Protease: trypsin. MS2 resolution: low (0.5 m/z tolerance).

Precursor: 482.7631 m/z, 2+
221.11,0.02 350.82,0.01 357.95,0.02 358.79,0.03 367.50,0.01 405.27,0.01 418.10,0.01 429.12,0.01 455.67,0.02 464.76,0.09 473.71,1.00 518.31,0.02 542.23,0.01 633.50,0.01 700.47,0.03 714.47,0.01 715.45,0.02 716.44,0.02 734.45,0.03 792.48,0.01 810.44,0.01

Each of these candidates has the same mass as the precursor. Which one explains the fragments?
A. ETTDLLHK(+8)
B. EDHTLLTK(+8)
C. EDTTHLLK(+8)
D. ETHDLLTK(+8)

The answer is A.

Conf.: 0.99
Labelled peaks: 358.79 -> y6-H2O++, 405.27 -> y3+, 473.71 -> prec-H2O++, 518.31 -> y4+, 716.44 -> y6-H2O+, 734.45 -> y6+, 810.44 -> b7+